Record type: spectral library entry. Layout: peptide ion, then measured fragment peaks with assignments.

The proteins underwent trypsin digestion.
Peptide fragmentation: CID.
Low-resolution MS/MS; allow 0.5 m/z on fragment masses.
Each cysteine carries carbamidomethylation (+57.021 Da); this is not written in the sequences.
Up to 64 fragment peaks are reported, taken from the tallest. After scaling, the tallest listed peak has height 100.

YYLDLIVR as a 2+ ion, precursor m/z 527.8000
210.90 (5) 274.18 (6)(y2+) 299.11 (44)(a2+) 300.14 (6) 302.11 (12)
327.10 (40)(b2+) 387.15 (12)(y3+) 406.98 (9) 409.48 (7) 429.92 (6)
440.15 (10)(b3+) 442.66 (8) 446.03 (4) 452.62 (4) 462.35 (5)
478.14 (5) 484.44 (5) 487.21 (5) 492.05 (11) 492.93 (52)
493.94 (6) 495.15 (5) 499.01 (8) 500.41 (15)(y4+) 501.17 (9)
503.38 (6) 506.84 (14) 507.80 (6) 509.04 (18) 510.00 (33)
510.97 (35) 511.84 (6) 512.66 (6) 514.73 (4) 515.87 (14)
516.89 (11) 518.00 (12) 518.67 (29)(precursor-H2O++) 519.34 (21) 521.06 (13)
521.80 (5) 539.16 (8) 555.28 (8)(b4+) 565.19 (5) 587.17 (5)
612.75 (8) 615.40 (26)(y5+) 616.37 (8)(y5+ 13C) 622.44 (5) 623.56 (6)
631.65 (7) 636.69 (5) 651.35 (5) 659.46 (9) 664.34 (4)
668.31 (5)(b5+) 683.25 (4) 684.61 (6) 728.41 (100)(y6+) 729.42 (30)(y6+ 13C)
735.02 (4) 781.39 (4)(b6+) 880.43 (6)(b7+) 891.56 (6)(y7+)
Posterior probability: 99%

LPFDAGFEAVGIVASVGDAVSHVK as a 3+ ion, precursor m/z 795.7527
470.27 (16)(y4+) 479.95 (24)(y15+++) 552.83 (26) 553.85 (26) 566.00 (15)
567.09 (16) 609.41 (51)(b12++) 639.59 (23) 640.44 (44)(y6+) 649.38 (23)
650.18 (15) 658.94 (70)(b13++) 694.40 (20)(b14++) 699.52 (24) 713.50 (55)
714.39 (17) 729.06 (27)(b15-H2O++) 744.69 (13) 749.33 (15) 752.19 (13)
755.24 (51)(y7+ or y16++) 756.38 (17) 758.28 (100)(y23+++) 759.24 (25) 760.46 (13)
761.26 (13) 762.29 (17) 765.63 (13) 768.11 (15) 777.18 (15)
778.31 (45) 779.35 (13) 783.92 (22) 786.43 (25) 812.44 (95)(y8+)
813.36 (30)(y8+ 13C) 819.57 (15)(y17++) 868.54 (22) 893.17 (17)(y18++) 911.48 (30)(y9+)
921.65 (63)(y19++) 948.46 (17)(b9+) 951.60 (13) 957.12 (53)(y20++) 958.46 (59)(b20++)
959.48 (64) 960.46 (28) 998.54 (54)(y10+) 999.49 (14)(y10+ 13C) 1014.72 (38)(y21++)
1047.47 (17)(b10+) 1069.49 (36)(y11+) 1070.56 (23) 1088.19 (66)(y22++) 1104.51 (52)(b11+)
1105.59 (34)(b11+ 13C) 1106.57 (31) 1107.49 (16) 1120.51 (26)(b23++) 1168.61 (15)(y12+)
1217.59 (39)(b12+) 1218.58 (31)(b12+ 13C) 1320.66 (13)(y14-H2O+) 1456.69 (12)(b15-H2O+)
Posterior probability: 99%

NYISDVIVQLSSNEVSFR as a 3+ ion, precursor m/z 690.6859
365.23 (41) 366.11 (22) 391.21 (18)(b3+) 409.15 (40)(y3+) 458.29 (23)
464.19 (21) 465.53 (17) 476.26 (17) 520.03 (23)(y9++) 570.16 (31)
570.84 (23) 573.36 (35)(b10++) 584.06 (31)(y10++) 595.33 (33) 608.25 (29)
609.03 (22) 626.03 (25) 633.66 (31)(y11++) 637.28 (28)(y5+) 638.31 (21)
641.30 (18) 642.41 (21) 647.70 (18) 648.97 (28) 655.17 (59)
656.22 (32) 659.72 (24) 663.34 (21) 671.29 (21) 672.21 (44)
673.18 (90) 674.14 (42) 675.26 (17) 678.99 (100) 681.08 (37)
681.97 (58) 715.56 (20) 724.38 (31) 725.39 (37) 782.61 (22)
797.40 (51)(y14++) 806.29 (40) 807.10 (26) 822.66 (22) 831.99 (20)
837.40 (17) 838.39 (51)(y7+) 841.22 (26) 842.29 (20) 875.31 (22)(b16++)
888.75 (30) 897.44 (46)(y16++) 898.43 (30) 904.51 (52)(b8+) 916.72 (17)
925.31 (43)(y8+) 929.27 (31) 939.66 (21)(b17-H2O++) 948.19 (43) 1014.55 (28)
1015.54 (32) 1102.45 (21) 1161.64 (18) 1179.55 (23)
Posterior probability: 99%